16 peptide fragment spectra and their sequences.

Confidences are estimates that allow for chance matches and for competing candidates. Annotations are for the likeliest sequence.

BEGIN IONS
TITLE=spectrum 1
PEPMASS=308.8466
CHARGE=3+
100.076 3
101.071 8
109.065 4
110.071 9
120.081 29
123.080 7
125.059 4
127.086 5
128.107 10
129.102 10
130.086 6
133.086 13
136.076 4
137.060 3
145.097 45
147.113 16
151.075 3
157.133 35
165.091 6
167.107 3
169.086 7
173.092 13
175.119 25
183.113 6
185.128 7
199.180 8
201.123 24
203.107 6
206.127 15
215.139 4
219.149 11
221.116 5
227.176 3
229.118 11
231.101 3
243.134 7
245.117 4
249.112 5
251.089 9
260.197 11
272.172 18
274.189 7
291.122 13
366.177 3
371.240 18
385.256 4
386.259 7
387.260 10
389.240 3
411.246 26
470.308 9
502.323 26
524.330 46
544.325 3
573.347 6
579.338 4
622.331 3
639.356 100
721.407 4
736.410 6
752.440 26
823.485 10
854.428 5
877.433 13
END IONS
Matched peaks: y1 at 175.119, y2 at 274.189, y3 at 411.246, y3++ at 206.127, y4 at 524.330, y5 at 639.356, y6 at 752.440, y7 at 823.485, b2 at 173.092, y5-NH3 at 622.331, a2 at 145.097, internal AI-CO at 157.133, internal AI at 185.128, internal ID-CO at 201.123, internal ID at 229.118, internal DIH at 366.177, Imm-H at 110.071
Best hit: TAIDIHVR (99%)
Molecular formula: C40H69N13O12
Observed mass: 923.518 Da

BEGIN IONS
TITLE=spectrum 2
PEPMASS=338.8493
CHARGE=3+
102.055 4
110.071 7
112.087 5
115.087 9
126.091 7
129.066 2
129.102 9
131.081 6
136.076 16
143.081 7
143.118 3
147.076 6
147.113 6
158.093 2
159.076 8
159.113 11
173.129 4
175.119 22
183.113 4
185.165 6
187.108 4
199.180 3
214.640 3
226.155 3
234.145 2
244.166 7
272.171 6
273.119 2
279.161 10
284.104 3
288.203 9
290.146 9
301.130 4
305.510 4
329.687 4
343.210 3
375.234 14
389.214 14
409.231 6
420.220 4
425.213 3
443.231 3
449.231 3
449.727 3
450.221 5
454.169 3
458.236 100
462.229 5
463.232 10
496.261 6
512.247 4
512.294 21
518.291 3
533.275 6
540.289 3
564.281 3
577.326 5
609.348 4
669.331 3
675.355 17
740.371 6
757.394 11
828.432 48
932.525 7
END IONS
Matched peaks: y1 at 175.119, y2 at 272.171, y3++ at 214.640, y4++ at 279.161, y6 at 757.394, y7 at 828.432, y8++ at 458.236, b2 at 187.108, y1-NH3 at 158.093, y4-NH3 at 540.289, y5-NH3 at 669.331, y6-NH3 at 740.371, y8-H2O++ at 449.231, y8-NH3++ at 449.727, a2 at 159.113, internal AA-CO at 115.087, internal SA-CO at 131.081, internal AA at 143.081, internal SA at 159.076, internal EERP at 512.247, Imm-E at 102.055, Imm-R-NH3 at 112.087
Best hit: VSAAEERPR (99%)
Molecular formula: C41H71N15O15
Observed mass: 1013.526 Da

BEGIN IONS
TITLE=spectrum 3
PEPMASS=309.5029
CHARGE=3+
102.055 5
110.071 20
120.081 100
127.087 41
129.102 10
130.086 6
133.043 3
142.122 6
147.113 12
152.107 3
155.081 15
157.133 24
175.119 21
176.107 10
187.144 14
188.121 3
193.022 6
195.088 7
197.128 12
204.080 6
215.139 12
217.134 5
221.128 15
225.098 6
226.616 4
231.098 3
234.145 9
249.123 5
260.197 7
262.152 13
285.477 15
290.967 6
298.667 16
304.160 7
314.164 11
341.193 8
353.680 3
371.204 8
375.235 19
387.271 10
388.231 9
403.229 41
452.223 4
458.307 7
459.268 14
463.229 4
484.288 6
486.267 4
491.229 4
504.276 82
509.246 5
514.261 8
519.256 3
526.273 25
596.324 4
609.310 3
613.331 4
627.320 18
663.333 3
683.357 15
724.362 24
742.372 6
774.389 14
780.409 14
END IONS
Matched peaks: y1 at 147.113, y2 at 234.145, y3 at 371.204, y4 at 484.288, y5 at 613.331, y6 at 742.372, y1-H2O at 129.102, y1-NH3 at 130.086, y6-H2O at 724.362, a2 at 157.133, Imm-E at 102.055, Imm-H at 110.071
Best hit: AIEELHSK (90%)
Molecular formula: C40H67N11O14
Observed mass: 925.487 Da

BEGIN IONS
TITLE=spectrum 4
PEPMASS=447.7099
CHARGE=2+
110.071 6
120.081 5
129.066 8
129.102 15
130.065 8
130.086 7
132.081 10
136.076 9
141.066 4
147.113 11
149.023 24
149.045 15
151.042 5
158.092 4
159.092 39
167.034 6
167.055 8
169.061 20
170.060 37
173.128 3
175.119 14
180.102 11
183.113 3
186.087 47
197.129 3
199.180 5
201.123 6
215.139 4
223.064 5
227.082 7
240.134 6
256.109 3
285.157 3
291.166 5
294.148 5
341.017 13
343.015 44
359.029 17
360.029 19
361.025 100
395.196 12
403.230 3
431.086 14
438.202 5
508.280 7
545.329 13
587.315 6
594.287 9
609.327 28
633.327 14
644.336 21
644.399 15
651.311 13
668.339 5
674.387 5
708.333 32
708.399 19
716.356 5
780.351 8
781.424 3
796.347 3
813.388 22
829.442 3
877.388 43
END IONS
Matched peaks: y1 at 147.113, y3 at 291.166, y4 at 438.202, y6 at 594.287, y7 at 651.311, y8 at 708.333, y1-H2O at 129.102, y1-NH3 at 130.086, y7-CH4SO at 587.315, y8-CH4SO at 644.336, Imm-W at 159.092
Best hit: WGGGVM(ox)GSK (90%)
Molecular formula: C38H59N11O12S
Observed mass: 893.405 Da

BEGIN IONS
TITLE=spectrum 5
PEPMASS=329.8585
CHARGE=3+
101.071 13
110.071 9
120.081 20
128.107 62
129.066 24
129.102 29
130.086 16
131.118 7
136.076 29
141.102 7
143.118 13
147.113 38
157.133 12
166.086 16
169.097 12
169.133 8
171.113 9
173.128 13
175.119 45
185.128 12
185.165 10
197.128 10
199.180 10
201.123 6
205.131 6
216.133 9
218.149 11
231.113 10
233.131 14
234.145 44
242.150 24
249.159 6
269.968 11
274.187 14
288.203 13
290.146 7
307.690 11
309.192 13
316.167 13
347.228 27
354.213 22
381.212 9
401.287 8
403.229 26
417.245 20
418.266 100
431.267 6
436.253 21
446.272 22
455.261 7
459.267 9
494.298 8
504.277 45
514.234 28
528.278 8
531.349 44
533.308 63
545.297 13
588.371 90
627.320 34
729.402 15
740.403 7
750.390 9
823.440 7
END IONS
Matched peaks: y1 at 147.113, y2 at 218.149, y4 at 436.253, y5 at 533.308, b4 at 354.213, b5 at 455.261, y1-H2O at 129.102, y1-NH3 at 130.086, y2-NH3 at 201.123, b2-NH3 at 169.097, b9-H2O at 823.440, Imm-F at 120.081
Best hit: KGPATPAFAK (98%)
Molecular formula: C46H74N12O12
Observed mass: 986.554 Da

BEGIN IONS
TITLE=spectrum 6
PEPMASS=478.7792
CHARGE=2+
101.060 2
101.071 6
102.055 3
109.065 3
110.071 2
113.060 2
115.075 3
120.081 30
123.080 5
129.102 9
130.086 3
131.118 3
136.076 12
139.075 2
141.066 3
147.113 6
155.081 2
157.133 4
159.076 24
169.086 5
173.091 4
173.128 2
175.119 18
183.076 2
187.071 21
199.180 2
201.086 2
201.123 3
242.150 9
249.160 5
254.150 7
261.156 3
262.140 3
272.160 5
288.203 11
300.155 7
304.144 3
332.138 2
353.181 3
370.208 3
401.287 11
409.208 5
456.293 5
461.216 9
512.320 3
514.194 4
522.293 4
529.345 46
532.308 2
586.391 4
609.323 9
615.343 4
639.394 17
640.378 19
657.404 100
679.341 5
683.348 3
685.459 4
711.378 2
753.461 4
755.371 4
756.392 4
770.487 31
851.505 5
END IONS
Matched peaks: y1 at 175.119, y2 at 288.203, y3 at 401.287, y4 at 529.345, y5 at 657.404, y6 at 770.487, b2 at 187.071, b3 at 300.155, y4-NH3 at 512.320, y5-NH3 at 640.378, y6-NH3 at 753.461, a2 at 159.076, a3 at 272.160, internal IQ at 242.150, internal IQQ at 370.208, Imm-Q at 101.071
Best hit: DAIQQLLR (99%)
Molecular formula: C41H73N13O13
Observed mass: 955.544 Da

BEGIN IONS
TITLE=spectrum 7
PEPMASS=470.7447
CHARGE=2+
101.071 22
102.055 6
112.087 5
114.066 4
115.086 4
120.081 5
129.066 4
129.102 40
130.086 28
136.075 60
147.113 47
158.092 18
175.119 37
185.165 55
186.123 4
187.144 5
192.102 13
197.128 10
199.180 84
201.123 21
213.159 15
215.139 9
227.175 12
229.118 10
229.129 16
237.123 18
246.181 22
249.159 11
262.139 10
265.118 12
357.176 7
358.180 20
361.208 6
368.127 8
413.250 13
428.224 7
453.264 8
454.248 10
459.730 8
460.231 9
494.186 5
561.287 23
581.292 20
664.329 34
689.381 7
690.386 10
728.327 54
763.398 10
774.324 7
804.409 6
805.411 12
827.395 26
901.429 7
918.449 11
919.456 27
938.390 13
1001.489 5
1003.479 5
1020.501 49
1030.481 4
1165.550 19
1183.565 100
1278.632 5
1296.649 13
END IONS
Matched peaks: y1 at 147.113, y2 at 262.139, y3 at 361.208, y5 at 581.292, y6 at 728.327, y7 at 827.395, b2 at 213.159, y1-H2O at 129.102, y1-NH3 at 130.086, y6-CH4SO at 664.329, y7-CH4SO at 763.398, a2 at 185.165, internal M(ox)GY at 368.127, Imm-Y at 136.075
Best hit: LVM(ox)GYVDK (99%)
Molecular formula: C42H69N9O13S
Observed mass: 939.475 Da

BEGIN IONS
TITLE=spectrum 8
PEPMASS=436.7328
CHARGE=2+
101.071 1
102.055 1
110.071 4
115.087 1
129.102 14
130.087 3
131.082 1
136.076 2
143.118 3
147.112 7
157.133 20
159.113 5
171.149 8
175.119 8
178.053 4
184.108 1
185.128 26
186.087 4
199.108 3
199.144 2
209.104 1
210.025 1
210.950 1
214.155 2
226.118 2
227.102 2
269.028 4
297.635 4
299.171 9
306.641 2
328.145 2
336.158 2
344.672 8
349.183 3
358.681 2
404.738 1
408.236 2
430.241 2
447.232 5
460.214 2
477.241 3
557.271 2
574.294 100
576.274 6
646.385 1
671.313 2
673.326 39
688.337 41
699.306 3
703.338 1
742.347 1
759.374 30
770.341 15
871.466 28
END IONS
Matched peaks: y1 at 175.119, y3 at 349.183, y4 at 477.241, y5 at 574.294, y6 at 688.337, y6++ at 344.672, y7 at 759.374, b2 at 185.128, b3 at 299.171, y4-NH3 at 460.214, y5-NH3 at 557.271, y6-NH3 at 671.313, y6-NH3++ at 336.158, y7-NH3 at 742.347, a2 at 157.133, internal AN at 186.087, internal PQ at 226.118, Imm-Q at 101.071
Best hit: IANPQSSR (99%)
Molecular formula: C35H61N13O13
Observed mass: 871.451 Da

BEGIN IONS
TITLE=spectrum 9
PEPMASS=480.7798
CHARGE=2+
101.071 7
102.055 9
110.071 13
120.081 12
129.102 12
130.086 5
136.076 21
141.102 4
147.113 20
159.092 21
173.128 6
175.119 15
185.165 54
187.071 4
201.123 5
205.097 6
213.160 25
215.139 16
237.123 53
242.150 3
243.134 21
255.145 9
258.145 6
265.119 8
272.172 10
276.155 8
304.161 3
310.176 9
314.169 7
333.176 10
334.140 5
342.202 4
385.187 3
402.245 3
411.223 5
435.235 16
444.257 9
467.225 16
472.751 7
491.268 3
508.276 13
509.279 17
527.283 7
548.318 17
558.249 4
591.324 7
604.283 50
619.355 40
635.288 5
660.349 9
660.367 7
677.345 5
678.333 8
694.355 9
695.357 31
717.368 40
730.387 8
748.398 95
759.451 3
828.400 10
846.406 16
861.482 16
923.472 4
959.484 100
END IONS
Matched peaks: y1 at 175.119, y2 at 272.172, y3 at 435.235, y4 at 548.318, y5 at 619.355, y6 at 748.398, y7 at 861.482, b2 at 213.160, b3 at 342.202, y2-NH3 at 255.145, y6-H2O at 730.387, a2 at 185.165, internal LEA at 314.169, Imm-E at 102.055, Imm-Y at 136.076
Best hit: VLEAIYPR (99%)
Molecular formula: C45H73N11O12
Observed mass: 959.545 Da

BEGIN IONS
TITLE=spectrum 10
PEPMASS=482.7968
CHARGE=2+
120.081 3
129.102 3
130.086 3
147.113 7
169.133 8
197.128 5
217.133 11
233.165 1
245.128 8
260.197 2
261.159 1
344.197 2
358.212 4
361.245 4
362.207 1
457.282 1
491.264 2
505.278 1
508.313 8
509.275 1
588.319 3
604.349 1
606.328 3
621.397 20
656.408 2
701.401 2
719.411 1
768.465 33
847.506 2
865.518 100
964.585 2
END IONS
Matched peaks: y1 at 147.113, y2 at 260.197, y3 at 361.245, y4 at 508.313, y5 at 621.397, y6 at 768.465, y7 at 865.518, b2 at 197.128, b3 at 344.197, b4 at 457.282, b5 at 604.349, y1-H2O at 129.102, y1-NH3 at 130.086, y7-H2O at 847.506, a2 at 169.133, precursor at 964.585, internal PF-CO at 217.133, internal FL-CO at 233.165, internal PF at 245.128, internal FL at 261.159, internal PFL at 358.212, internal LFT at 362.207, internal PFLF at 505.278, internal FLFT at 509.275, internal PFLFT at 606.328, internal PFLFTI at 719.411, Imm-F at 120.081
Best hit: VPFLFTIK (99%)
Molecular formula: C50H77N9O10
Observed mass: 963.579 Da

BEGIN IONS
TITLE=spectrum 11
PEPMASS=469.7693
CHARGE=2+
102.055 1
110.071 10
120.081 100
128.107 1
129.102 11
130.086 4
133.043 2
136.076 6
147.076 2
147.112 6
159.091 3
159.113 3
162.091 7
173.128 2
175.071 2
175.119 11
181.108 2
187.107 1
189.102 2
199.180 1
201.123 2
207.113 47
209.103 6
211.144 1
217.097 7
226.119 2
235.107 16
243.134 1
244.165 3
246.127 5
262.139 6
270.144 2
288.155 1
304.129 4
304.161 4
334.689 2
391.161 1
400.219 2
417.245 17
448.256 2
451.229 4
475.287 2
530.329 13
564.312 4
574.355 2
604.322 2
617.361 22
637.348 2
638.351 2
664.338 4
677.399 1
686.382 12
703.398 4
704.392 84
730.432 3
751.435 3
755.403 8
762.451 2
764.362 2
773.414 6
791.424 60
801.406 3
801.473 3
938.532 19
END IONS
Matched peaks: y1 at 147.112, y2 at 262.139, y6 at 730.432, y7 at 801.473, b2 at 209.103, b4 at 451.229, b4++ at 226.119, b5 at 564.312, b6 at 677.399, y1-H2O at 129.102, y1-NH3 at 130.086, a2 at 181.108, precursor at 938.532, Imm-E at 102.055, Imm-H at 110.071
Best hit: HALELLDK (90%)
Molecular formula: C42H71N11O13
Observed mass: 937.524 Da

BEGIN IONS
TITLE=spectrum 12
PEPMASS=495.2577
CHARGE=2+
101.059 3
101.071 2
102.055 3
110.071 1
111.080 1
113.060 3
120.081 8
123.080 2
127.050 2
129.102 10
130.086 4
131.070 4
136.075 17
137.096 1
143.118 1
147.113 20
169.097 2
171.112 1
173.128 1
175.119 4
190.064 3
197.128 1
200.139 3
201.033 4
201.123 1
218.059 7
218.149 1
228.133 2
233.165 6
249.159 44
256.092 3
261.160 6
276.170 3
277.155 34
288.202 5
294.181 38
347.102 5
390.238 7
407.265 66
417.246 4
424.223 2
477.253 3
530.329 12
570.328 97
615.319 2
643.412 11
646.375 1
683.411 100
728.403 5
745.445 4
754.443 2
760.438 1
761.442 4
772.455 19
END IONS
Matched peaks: y1 at 175.119, y2 at 288.202, y3 at 417.246, y4 at 530.329, y5 at 643.412, y6 at 772.455, b2 at 218.059, b3 at 347.102, y6-H2O at 754.443, a2 at 190.064, Imm-E at 102.055
Best hit: GC(cam)EIIELR (90%)
Molecular formula: C41H72N12O14S
Observed mass: 988.501 Da

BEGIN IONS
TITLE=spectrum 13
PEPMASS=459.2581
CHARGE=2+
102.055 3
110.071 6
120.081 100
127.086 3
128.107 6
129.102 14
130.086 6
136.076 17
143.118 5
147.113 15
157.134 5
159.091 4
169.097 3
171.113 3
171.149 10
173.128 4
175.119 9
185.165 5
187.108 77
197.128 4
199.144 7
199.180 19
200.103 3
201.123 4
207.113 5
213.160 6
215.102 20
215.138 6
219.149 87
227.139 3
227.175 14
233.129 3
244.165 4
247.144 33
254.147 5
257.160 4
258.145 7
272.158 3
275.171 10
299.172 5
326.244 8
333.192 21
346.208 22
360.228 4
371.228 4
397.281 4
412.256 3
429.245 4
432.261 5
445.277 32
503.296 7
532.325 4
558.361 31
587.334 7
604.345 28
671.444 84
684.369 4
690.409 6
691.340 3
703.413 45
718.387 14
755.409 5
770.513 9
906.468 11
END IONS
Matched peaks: y1 at 147.113, y2 at 333.192, y3 at 432.261, y4 at 503.296, y5 at 604.345, y6 at 703.413, b2 at 215.102, y1-H2O at 129.102, y1-NH3 at 130.086, a2 at 187.108, internal VTA-H2O at 254.147, internal VTA at 272.158, internal VVTA at 371.228, Imm-W at 159.091
Best hit: DVVTAVWK (99%)
Molecular formula: C43H68N10O12
Observed mass: 916.502 Da

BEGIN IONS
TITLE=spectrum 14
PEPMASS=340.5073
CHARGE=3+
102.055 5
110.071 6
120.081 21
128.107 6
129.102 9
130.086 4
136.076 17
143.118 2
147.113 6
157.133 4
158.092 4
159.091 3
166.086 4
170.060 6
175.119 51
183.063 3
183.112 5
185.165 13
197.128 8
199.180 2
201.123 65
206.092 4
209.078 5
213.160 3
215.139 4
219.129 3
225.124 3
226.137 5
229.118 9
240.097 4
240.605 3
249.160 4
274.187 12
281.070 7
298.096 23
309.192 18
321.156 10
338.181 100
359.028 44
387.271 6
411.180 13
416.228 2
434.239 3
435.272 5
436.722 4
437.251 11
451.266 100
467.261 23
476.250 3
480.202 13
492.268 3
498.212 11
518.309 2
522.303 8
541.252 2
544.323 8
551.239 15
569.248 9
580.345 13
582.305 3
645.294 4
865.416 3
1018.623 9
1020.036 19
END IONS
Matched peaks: y1 at 175.119, y2 at 338.181, y3 at 451.266, y3++ at 226.137, y4 at 522.303, b2 at 298.096, b3 at 411.180, b3++ at 206.092, b4 at 498.212, b5 at 569.248, y1-NH3 at 158.092, y2-NH3 at 321.156, y3-NH3 at 434.239, b4-H2O at 480.202, b4-H2O++ at 240.605, b5-H2O at 551.239, a5 at 541.252, internal LS-H2O at 183.112, internal LS at 201.123, Imm-H at 110.071, Imm-Y at 136.076
Best hit: C(cam)HLSALYR (99%)
Molecular formula: C44H70N14O12S
Observed mass: 1018.500 Da

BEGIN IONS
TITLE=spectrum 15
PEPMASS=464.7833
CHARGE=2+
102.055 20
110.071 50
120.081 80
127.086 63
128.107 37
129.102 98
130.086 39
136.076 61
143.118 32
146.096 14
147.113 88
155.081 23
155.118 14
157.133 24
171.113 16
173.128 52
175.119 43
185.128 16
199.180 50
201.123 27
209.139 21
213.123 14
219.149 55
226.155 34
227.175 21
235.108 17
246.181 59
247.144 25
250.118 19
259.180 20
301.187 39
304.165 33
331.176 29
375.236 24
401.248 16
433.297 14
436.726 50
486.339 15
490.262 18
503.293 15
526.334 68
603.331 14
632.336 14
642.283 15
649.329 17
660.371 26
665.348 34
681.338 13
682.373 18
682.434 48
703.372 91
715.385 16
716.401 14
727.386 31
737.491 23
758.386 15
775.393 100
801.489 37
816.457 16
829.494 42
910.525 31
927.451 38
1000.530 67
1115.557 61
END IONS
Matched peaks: y1 at 147.113, y3 at 301.187, y5 at 526.334, y8 at 829.494, b2 at 247.144, b3 at 304.165, y1-H2O at 129.102, y1-NH3 at 130.086, a2 at 219.149, Imm-F at 120.081
Best hit: VFGVPKPGK (99%)
Molecular formula: C45H73N11O10
Observed mass: 927.552 Da

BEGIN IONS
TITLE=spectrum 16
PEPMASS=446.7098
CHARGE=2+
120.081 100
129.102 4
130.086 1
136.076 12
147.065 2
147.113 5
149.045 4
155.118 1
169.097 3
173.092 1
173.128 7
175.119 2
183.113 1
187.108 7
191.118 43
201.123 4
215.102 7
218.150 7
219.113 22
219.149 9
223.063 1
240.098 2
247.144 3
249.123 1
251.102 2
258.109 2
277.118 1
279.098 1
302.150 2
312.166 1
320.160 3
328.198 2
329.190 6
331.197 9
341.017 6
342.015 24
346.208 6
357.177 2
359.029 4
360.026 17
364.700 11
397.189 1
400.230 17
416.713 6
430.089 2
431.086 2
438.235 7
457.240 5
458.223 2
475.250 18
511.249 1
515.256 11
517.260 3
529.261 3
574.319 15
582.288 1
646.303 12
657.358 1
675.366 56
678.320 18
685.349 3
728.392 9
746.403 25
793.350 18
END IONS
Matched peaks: y1 at 175.119, y3 at 329.190, y4 at 400.230, y5 at 515.256, y6 at 678.320, y7 at 793.350, b2 at 215.102, y3-NH3 at 312.166, a2 at 187.108, Imm-Y at 136.076
Best hit: VDYDAPGR (99%)
Molecular formula: C38H57N11O14
Observed mass: 891.405 Da

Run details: The sample was taken from Nicotiana benthamiana. The study isolates plant Cajal bodies from Nicotiana benthamiana leaves by fluorescence-activated nuclei and particle sorting of coilin-GFP-labelled particles and profiles them by label-free proteomics against nuclear input and negative-control samples. TurboID proximity labelling with Cajal body proteins as baits, against free TurboID, complements the isolated proteome. The deposited runs are search-engine peak list partitions, each pooling spectra from all samples of one experiment. Protein digestion was performed with trypsin. These are deconvoluted peaks, so an ion of higher charge, the precursor included, can appear at its 1+ m/z.